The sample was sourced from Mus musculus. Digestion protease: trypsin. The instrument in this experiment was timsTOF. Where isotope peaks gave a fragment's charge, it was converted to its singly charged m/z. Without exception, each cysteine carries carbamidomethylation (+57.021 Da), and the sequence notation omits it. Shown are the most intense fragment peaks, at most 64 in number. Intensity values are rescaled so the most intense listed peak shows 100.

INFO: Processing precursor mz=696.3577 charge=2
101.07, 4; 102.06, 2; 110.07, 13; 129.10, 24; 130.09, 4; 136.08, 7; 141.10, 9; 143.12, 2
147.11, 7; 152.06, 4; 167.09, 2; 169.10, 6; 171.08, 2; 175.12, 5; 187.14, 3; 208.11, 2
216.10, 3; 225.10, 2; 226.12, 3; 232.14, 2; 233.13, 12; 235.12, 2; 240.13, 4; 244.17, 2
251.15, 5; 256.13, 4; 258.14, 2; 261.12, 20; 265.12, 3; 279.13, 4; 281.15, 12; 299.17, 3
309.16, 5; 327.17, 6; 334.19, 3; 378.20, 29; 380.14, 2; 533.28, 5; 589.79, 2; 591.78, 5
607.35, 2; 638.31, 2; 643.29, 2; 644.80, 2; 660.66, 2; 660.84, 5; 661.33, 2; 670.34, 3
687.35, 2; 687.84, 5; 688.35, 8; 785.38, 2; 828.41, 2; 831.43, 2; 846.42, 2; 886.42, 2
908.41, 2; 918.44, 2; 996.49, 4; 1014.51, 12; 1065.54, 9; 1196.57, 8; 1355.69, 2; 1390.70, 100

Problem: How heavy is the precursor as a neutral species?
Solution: 1390.701 Da, calculated as (m/z − 1.00728) × 2.

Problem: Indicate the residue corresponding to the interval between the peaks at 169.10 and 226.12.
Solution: The spacing of 57.02 matches glycine (G), whose residue mass is 57.02.

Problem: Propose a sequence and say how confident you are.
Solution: APGTPHSHTKPYV (prob. 99%)

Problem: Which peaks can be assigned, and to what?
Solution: [(110.07, "immonium H"), (136.08, "immonium Y"), (141.10, "a2"), (169.10, "b2"), (208.11, "b3-H2O"), (226.12, "b3"), (256.13, "int. PGT"), (281.15, "y2"), (299.17, "a4"), (309.16, "b4-H2O"), (327.17, "b4"), (378.20, "y3"), (533.28, "y9^2+"), (607.35, "y5"), (660.84, "y12^2+"), (687.35, "parent-H2O^2+"), (687.84, "parent-NH3^2+"), (688.35, "int. PHSHTK"), (785.38, "b8"), (831.43, "y7"), (886.42, "b9"), (996.49, "b10-H2O"), (1014.51, "b10"), (1065.54, "y9")]